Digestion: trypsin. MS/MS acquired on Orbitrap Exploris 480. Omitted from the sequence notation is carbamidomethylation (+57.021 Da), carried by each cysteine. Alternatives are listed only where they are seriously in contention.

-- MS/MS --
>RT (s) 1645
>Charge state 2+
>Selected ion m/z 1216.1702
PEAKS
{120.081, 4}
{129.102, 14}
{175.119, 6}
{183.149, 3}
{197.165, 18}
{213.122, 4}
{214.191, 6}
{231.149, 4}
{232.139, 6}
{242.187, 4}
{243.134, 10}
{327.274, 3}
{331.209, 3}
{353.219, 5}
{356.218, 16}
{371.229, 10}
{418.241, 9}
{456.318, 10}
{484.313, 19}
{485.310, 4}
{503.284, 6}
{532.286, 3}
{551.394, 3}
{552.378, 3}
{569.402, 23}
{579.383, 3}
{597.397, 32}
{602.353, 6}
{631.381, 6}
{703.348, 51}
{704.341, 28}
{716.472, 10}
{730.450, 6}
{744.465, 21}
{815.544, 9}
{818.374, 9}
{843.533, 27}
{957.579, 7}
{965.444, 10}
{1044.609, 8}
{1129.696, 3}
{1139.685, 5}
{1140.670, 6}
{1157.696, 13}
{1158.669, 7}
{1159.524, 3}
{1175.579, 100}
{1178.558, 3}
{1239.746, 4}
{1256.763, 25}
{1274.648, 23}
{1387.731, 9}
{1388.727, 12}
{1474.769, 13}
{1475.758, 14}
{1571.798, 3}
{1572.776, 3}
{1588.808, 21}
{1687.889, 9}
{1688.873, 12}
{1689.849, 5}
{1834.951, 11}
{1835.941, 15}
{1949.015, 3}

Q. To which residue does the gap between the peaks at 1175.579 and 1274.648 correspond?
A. Gap of 99.069 observed, consistent with residue mass 99.068 for valine (V).

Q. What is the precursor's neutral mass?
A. 2430.326 Da, i.e. (m/z − 1.00728) × 2.

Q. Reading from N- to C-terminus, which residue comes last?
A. Arginine, R.

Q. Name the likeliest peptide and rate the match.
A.
* KIELIFVNSLVPIFDGNNSVGR: almost certain

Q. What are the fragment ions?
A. {"y1": 175.119, "y2": 232.139, "y3": 331.209, "y4": 418.241, "y5": 532.286, "y7": 703.348, "y8": 818.374, "y9": 965.444, "y11": 1175.579, "y12": 1274.648, "y13": 1387.731, "y14": 1474.769, "y15": 1588.808, "y16": 1687.889, "y17": 1834.951, "b2": 242.187, "b3": 371.229, "b4": 484.313, "b5": 597.397, "b6": 744.465, "b7": 843.533, "b8": 957.579, "b9": 1044.609, "b10": 1157.696, "b11": 1256.763, "b3-H2O": 353.219, "b5-H2O": 579.383, "b10-H2O": 1139.685, "b10-NH3": 1140.670, "b11-NH3": 1239.746, "a2": 214.191, "a4": 456.318, "a5": 569.402, "a6": 716.472, "a7": 815.544, "a10": 1129.696, "internal-IE": 243.134, "internal-IEL": 356.218, "internal-ELIF": 503.284, "imm. F": 120.081, "y13 isotope": 1388.727, "y17 isotope": 1835.941}

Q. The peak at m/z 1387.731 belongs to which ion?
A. Ion y13 is the peak at m/z 1387.731: the last 13 residues (LVPIFDGNNSVGR), charge 1+.

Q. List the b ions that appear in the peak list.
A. b2, b3, b4, b5, b6, b7, b8, b9, b10 and b11.

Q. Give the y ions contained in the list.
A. y1, y2, y3, y4, y5, y7, y8, y9, y11, y12, y13, y14, y15, y16 and y17.

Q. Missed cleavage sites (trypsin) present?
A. missed=1; after K1.